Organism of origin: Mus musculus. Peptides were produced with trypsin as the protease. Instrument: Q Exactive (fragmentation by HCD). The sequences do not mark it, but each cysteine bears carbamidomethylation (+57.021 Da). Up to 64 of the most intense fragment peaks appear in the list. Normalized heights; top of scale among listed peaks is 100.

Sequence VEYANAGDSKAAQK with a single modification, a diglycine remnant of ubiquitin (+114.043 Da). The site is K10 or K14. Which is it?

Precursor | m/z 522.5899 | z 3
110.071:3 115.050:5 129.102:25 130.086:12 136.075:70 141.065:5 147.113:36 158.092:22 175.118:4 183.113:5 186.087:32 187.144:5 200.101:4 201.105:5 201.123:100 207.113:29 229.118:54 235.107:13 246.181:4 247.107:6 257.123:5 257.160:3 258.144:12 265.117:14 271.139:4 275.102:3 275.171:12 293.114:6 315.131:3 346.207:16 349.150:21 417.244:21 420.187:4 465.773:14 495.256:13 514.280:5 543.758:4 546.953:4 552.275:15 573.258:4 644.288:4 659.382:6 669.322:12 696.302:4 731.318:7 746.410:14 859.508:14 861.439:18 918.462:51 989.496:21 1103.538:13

Placement on K10 fits y1 at 147.113, y3 at 346.207 and y4 at 417.244; placement on K14 does not. The site is K10, that is, VEYANAGDSK[+114.0429]AAQK.

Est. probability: 99%
Fragment annotation: 129.102 [y1-18], 130.086 [y1-17], 136.075 [Y immonium], 147.113 [y1], 158.092 [AN-28 internal], 186.087 [AN internal], 200.101 [AQ internal], 201.123 [a2], 207.113 [YA-28 internal], 229.118 [b2], 235.107 [YA internal], 257.123 [ANA internal], 257.160 [y2-18], 258.144 [y2-17], 265.117 [EY-28 internal], 271.139 [AAQ internal], 275.102 [EY-18 internal], 275.171 [y2], 293.114 [EY internal], 346.207 [y3], 349.150 [YAN internal], 417.244 [y4], 420.187 [YANA internal], 495.256 [y9(2+)], 543.758 [y10-17(2+)], 552.275 [y10(2+)], 659.382 [y5], 669.322 [y12(2+)], 746.410 [y6], 861.439 [y7], 918.462 [y8], 989.496 [y9], 1103.538 [y10]